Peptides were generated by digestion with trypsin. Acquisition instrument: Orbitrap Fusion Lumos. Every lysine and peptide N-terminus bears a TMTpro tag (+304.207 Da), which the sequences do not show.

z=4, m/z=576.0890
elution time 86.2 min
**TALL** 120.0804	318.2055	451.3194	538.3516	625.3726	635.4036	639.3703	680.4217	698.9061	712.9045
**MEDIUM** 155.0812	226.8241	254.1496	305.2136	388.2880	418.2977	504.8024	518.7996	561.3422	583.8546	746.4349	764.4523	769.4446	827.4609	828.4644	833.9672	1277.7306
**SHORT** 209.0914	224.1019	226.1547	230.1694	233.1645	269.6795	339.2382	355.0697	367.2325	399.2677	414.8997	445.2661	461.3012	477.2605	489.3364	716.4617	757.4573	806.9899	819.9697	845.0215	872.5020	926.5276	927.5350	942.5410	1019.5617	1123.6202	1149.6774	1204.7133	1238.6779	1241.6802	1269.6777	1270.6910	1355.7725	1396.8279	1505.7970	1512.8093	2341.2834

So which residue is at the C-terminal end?
Lysine (K)

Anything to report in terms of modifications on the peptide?
No, there is none to report.

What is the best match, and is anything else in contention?
TVRPMFLQFIEPSK (very strong)

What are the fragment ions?
451.3194 = y1, 538.3516 = y2, 269.6795 = y2++, 635.4036 = y3, 318.2055 = y3++, 764.4523 = y4, 445.2661 = b5++, 518.7996 = b6++, 1149.6774 = b7, 1277.7306 = b8, 639.3703 = b8++, 712.9045 = b9++, 769.4446 = b10++, 833.9672 = b11++, 746.4349 = y4-H2O, 872.5020 = b5-NH3, 1019.5617 = b6-NH3, 120.0804 = imm(F), 305.2136 = tag ion

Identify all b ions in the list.
b5, b6, b7, b8, b9, b10 and b11.

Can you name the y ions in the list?
y1, y2, y3 and y4.

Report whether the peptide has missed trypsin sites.
There are none.